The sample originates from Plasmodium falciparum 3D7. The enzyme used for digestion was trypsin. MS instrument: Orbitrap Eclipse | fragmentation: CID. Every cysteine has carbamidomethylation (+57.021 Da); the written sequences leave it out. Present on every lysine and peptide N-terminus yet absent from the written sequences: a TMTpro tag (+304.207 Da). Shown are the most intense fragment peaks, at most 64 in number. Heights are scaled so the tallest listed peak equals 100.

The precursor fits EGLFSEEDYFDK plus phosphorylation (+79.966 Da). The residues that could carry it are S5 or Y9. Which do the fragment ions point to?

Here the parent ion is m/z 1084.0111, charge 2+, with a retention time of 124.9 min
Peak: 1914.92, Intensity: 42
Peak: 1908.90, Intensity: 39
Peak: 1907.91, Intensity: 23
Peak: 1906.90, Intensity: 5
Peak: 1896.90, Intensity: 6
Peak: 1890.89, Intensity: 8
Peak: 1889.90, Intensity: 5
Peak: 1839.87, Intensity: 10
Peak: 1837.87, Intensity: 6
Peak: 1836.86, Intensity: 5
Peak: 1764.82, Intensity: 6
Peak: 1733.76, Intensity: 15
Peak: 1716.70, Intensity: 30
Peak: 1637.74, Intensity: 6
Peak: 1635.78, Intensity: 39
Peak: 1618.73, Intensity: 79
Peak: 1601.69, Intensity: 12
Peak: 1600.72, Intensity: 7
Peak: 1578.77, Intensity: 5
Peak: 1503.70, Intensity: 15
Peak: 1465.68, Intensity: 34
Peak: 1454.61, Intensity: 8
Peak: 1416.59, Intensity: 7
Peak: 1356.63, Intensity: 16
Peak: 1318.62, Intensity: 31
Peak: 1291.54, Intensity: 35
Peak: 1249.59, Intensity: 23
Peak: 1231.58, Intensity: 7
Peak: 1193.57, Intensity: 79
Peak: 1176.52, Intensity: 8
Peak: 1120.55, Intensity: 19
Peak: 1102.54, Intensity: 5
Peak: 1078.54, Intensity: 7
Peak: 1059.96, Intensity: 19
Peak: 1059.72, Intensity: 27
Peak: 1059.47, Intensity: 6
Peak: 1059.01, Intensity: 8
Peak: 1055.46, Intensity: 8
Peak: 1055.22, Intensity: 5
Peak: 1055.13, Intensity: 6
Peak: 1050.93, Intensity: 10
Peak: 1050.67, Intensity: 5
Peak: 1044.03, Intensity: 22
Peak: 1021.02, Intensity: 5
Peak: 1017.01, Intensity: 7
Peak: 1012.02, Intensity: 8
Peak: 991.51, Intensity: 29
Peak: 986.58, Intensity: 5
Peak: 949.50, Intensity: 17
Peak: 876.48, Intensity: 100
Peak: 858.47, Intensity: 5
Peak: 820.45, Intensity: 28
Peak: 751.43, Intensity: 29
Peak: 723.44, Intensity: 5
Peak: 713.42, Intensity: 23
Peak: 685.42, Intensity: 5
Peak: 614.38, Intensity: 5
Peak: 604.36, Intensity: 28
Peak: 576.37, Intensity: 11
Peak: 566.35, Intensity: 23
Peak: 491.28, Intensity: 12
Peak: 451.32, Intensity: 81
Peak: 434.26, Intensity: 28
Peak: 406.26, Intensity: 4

When tested against y4 at 876.48, y5 at 991.51 and b8 at 1291.54, the placement at S5 holds and the placement at Y9 does not. The modification is located at S5, i.e. EGLFS[+79.9663]EEDYFDK.

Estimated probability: 99%
Fragment ions: a1 at 406.26; b1 at 434.26; y1 at 451.32; b2 at 491.28; y2 at 566.35; a3 at 576.37; b3 at 604.36; y3 at 713.42; a4 at 723.44; b4 at 751.43; b5-H3PO4 at 820.45; y4-H2O at 858.47; y4 at 876.48; b6-H3PO4 at 949.50; y5 at 991.51; b7-H3PO4 at 1078.54; y6-H2O at 1102.54; y6 at 1120.55; b7 at 1176.52; b8-H3PO4 at 1193.57; y7-H2O at 1231.58; y7 at 1249.59; b8 at 1291.54; y8-H3PO4 at 1318.62; b9-H3PO4 at 1356.63; y8 at 1416.59; b9 at 1454.61; y9-H3PO4 at 1465.68; b10-H3PO4 at 1503.70; y10-H3PO4 at 1578.77; b11-H3PO4 at 1618.73; y11-H3PO4 at 1635.78; b11 at 1716.70; y11 at 1733.76